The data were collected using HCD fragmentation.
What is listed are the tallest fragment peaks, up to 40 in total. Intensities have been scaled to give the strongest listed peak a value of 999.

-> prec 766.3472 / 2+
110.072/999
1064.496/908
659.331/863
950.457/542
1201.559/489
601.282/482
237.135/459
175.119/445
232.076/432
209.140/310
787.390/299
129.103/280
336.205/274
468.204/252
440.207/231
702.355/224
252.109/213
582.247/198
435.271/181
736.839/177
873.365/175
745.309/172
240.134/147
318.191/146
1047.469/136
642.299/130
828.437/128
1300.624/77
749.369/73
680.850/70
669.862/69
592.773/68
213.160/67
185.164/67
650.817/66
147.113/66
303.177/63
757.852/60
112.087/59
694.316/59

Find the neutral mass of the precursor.
1530.680 Da, obtained as 2 × (m/z − 1.00728).

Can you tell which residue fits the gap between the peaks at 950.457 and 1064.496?
With a residue mass of 114.043, asparagine (N) matches the gap of 114.039.

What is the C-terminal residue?
Arginine [R].

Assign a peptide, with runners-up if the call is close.
AC[+57.0215]VHNYQPC[+57.0215]VQR [99%]

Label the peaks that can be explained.
110.07 Imm-H, 112.09 Imm-R-NH3, 175.12 y1, 209.14 VH-CO internal, 232.08 b2, 237.14 VH internal, 252.11 HN internal, 303.18 y2, 440.21 a4, 468.20 b4, 582.25 b5, 592.77 y9-NH3++, 601.28 y9++, 642.30 y5-NH3, 650.82 y10++, 659.33 y5, 745.31 b6, 787.39 y6, 873.37 b7, 950.46 y7, 1047.47 y8-NH3, 1064.50 y8, 1201.56 y9, 1300.62 y10

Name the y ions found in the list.
y1, y2, y5, y6, y7, y8, y9 and y10.

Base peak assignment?
m/z 110.072 = Imm-H; the immonium ion of histidine.

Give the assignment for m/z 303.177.
Peak at m/z 303.177, assigned y2: the last 2 residues (QR), charge 1+.